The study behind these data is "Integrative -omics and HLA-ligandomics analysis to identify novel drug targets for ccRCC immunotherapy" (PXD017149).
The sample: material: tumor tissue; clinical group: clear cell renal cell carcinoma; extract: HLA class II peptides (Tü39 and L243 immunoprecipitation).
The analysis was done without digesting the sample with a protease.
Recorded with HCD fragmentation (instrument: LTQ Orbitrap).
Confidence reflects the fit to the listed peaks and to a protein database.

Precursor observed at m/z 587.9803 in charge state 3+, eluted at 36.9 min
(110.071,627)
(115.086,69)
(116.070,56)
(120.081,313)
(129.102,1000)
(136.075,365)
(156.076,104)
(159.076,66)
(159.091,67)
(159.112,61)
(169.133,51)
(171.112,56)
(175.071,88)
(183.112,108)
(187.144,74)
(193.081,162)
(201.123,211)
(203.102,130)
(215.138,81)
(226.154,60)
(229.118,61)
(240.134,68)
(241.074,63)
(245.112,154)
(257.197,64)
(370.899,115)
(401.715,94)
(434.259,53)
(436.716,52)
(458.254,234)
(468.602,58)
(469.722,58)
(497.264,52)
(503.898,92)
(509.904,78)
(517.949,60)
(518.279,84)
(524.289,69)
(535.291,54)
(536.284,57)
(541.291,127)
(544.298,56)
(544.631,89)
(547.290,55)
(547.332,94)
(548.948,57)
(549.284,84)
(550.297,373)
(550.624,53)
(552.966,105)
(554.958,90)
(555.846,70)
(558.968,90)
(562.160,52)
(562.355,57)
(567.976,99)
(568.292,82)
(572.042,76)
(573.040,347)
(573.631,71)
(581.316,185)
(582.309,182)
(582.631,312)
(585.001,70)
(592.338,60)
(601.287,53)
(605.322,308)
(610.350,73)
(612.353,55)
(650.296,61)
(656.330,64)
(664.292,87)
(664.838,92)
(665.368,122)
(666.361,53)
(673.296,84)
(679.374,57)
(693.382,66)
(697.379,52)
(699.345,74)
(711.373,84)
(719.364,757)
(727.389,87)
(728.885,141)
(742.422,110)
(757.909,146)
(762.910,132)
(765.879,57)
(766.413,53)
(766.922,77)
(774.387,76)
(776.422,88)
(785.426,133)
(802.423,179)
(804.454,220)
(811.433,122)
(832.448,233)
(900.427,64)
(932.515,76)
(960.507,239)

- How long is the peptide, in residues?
  Number of residues: 15.

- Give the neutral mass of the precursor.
  The value is 1760.919 Da, the product of (m/z − 1.00728) and 3.

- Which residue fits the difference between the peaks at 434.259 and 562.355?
  The separation is 128.096, consistent with lysine (K) at residue mass 128.095.

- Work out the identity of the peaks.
    193.08 y2
  434.26 y4
  562.36 y5
  665.37 y6
  802.42 y7
  401.72 y7^2+
  458.25 b4
  605.32 b5
  719.36 b6
  832.45 b7
  960.51 b8
  549.28 b9^2+
  664.84 b11^2+
  728.89 b12^2+
  785.43 b13^2+
  175.07 y2-H2O
  656.33 b11-NH3^2+
  776.42 b13-H2O^2+
  804.45 a7
  932.52 a8
  497.26 int(HCKK)
  110.07 imm(H)
  120.08 imm(F)

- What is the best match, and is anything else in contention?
  RLGMFNIQHCKKLSS (confidence 99%)

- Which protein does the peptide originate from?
  Alpha-1-antitrypsin (SERPINA1, P01009), residues 247 to 261.

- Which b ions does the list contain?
  b4, b5, b6, b7, b8, b9, b11, b12 and b13.